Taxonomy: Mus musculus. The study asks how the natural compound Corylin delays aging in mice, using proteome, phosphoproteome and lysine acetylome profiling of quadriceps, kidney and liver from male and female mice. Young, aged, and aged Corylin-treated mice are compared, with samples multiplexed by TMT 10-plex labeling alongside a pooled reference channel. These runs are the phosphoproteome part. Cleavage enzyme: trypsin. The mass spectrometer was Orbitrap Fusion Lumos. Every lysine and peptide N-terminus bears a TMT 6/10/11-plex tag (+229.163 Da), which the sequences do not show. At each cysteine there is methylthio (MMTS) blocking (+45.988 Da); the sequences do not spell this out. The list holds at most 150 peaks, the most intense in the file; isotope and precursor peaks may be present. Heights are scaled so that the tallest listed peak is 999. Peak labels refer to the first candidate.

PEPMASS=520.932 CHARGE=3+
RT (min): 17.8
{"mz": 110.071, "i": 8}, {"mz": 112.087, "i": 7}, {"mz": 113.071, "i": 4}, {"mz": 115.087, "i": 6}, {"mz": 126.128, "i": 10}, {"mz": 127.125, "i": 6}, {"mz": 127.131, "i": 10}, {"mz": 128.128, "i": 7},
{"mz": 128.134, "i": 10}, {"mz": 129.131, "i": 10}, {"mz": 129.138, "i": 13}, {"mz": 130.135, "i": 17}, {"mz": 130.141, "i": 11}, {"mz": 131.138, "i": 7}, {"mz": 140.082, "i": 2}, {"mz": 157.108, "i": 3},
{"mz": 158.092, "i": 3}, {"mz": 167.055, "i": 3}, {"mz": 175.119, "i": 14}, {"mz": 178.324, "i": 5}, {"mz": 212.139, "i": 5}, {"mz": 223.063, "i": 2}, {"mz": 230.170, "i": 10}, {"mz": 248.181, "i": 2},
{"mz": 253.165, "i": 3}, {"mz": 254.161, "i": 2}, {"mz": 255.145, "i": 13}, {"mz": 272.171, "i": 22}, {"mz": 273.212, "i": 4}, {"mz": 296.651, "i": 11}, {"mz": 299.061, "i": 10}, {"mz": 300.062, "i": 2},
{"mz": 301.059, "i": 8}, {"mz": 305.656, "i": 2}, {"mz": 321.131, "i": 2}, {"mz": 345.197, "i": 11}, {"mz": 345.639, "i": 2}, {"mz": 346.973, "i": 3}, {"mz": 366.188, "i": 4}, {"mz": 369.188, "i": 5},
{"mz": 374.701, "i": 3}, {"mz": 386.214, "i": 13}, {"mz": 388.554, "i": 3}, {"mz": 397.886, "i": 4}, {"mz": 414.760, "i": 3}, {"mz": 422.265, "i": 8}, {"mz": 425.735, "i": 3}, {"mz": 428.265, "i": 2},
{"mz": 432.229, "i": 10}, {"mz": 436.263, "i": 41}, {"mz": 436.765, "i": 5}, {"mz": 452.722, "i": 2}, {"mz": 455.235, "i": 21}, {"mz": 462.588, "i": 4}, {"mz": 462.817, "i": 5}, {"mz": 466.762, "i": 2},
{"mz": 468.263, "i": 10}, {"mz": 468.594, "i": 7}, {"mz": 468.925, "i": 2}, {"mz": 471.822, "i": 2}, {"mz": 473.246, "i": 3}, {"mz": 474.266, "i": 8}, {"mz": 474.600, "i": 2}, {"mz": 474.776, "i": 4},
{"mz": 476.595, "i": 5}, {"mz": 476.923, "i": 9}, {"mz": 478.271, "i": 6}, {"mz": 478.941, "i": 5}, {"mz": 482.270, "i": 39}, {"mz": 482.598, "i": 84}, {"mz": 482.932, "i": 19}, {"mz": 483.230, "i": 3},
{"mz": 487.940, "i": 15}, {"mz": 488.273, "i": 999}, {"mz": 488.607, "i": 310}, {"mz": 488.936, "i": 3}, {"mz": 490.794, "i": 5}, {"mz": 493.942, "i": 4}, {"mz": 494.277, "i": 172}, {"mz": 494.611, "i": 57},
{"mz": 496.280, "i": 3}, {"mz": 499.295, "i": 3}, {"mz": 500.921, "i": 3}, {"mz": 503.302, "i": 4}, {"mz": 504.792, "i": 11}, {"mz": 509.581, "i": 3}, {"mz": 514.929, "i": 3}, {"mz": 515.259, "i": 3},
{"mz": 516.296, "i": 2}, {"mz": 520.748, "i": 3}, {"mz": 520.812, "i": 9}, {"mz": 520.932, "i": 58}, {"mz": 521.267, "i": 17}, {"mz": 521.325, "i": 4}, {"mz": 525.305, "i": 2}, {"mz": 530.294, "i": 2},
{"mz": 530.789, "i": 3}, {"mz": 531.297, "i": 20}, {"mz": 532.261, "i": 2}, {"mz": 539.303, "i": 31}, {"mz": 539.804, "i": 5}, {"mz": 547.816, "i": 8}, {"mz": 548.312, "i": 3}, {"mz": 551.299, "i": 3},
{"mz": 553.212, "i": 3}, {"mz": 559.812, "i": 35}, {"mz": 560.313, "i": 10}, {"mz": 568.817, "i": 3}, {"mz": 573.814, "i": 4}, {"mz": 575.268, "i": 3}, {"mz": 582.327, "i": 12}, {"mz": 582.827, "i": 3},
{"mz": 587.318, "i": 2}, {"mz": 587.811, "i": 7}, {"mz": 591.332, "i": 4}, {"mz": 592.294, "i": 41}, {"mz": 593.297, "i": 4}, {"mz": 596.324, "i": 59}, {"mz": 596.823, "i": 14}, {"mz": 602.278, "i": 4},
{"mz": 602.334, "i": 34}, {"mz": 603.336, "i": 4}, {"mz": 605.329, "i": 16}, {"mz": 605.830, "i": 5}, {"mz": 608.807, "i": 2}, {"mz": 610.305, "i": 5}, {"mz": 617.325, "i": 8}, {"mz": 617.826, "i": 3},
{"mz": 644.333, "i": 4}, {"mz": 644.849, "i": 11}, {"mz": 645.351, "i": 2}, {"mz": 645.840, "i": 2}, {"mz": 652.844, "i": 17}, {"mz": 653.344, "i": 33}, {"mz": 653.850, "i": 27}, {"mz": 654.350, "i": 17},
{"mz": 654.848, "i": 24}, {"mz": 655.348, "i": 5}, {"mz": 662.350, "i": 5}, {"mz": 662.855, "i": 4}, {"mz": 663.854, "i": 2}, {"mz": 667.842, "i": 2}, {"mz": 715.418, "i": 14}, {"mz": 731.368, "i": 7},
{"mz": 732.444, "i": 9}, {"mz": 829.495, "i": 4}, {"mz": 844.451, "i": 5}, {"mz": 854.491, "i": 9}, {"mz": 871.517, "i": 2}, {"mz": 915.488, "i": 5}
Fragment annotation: precursor-H3PO4^3 (488.273); precursor-H3PO4^3+i (488.607); b9-H3PO4^2 (596.324); precursor^3 (520.932); y5-H3PO4 (592.294); b6^2 (436.263); y10-H3PO4^2 (559.812); b4 (602.334); b8-H3PO4^2 (539.303); y2 (272.171); y4-H3PO4 (455.235); b3 (531.297); precursor^3+i (521.267); reporter (130.135); y1 (175.119); b5 (715.418); b9-H3PO4^2+i (596.823); reporter (129.138); y2-NH3 (255.145); y3 (386.214); b1 (345.197); b7^2 (504.792); b10-H3PO4^2 (644.849); y5-H3PO4^2 (296.651); reporter (130.141); reporter (127.131); reporter (129.131); reporter (126.128); y10-H3PO4^2+i (560.313); whole tag (230.170); reporter (128.134); b2 (432.229); b6-NH3 (854.491); immonium H (110.071); immonium R-NH3 (112.087); reporter (128.128); reporter (131.138); reporter (127.125); b8-H3PO4^2+i (539.804); y3-NH3 (369.188); b6^2+i (436.765); y5-H3PO4+i (593.297); a3 (503.302); b4+i (603.336); b7-NH3^2 (496.280); y1-NH3 (158.092); precursor-H2O^3 (514.929); y6-H3PO4^2 (374.701); y1-H2O (157.108); precursor-H2O^3+i (515.259); y4 (553.212); b10-H3PO4^2+i (645.351); y9-H3PO4^2 (516.296); y5^2 (345.639); y8-H3PO4^2 (466.762); b6 (871.517); y2-H2O (254.161)
Top hit: DSVALRHS(+79.97)NPR
Posterior probability: 0.99
Next best: none in contention
Modifications: phosphorylation on S8; Formula: C59[13C]4H107N21[15N]O22P; Calculated monoisotopic mass: 1559.7772 Da; Backbone bonds with an ion: 10 of 10; Observed mass: 1559.774 Da; Stretches of unproven order: none